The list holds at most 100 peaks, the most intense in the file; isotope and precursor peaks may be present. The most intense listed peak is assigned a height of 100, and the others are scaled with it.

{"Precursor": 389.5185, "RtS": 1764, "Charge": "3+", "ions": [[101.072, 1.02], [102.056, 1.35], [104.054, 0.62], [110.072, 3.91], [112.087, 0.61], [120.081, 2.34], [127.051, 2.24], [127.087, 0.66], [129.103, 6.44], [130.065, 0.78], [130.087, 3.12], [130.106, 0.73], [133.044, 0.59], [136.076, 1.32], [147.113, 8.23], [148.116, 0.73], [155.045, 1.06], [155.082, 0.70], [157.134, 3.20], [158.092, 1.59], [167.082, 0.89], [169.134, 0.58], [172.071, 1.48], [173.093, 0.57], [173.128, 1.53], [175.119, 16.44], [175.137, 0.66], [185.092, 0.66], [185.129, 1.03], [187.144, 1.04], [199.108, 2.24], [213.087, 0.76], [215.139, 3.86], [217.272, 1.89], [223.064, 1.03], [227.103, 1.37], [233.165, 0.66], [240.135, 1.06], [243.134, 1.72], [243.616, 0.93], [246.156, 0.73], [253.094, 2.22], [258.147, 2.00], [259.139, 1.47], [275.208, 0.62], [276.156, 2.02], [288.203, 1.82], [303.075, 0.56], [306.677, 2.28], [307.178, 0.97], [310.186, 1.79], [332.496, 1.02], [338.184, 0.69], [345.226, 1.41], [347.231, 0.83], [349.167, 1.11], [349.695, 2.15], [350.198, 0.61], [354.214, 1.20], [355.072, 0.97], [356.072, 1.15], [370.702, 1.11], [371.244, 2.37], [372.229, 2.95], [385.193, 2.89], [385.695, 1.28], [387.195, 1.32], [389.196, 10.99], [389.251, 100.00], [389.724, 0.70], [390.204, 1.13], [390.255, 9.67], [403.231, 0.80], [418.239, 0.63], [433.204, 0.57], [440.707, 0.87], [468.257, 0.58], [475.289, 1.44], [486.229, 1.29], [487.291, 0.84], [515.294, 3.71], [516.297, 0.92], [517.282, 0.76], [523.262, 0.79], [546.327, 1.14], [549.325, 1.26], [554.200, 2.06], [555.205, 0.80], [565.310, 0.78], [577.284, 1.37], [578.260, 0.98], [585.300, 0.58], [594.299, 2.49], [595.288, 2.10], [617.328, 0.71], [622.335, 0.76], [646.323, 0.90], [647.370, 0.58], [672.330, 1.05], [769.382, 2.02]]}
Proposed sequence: GNPEPSVHCAR
How sure: very high
Modifications: none
Theoretical neutral mass: 1165.5298 Da
Backbone bonds with an ion: 8 of 10
Measured neutral mass: 1165.534 Da
Fragment ions:
  102.056 E immonium
  110.072 H immonium
  112.087 R-NH3 immonium
  155.045 b2-NH3
  158.092 y1-NH3
  172.071 b2
  175.119 y1
  243.616 y4^2
  246.156 y2
  332.496 y9^3
  349.167 y3
  385.193 y7^2
  385.695 y7^2 iso1
  440.707 y8-H2O^2
  486.229 y4
  585.300 y5
  672.330 y6
  769.382 y7

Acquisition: The biological material was derived from Homo sapiens. The sample: material: brain tissue; clinical group: idiopathic Parkinson's disease. Proteins were subjected to digestion with trypsin. Instrument: Q Exactive HF, HCD.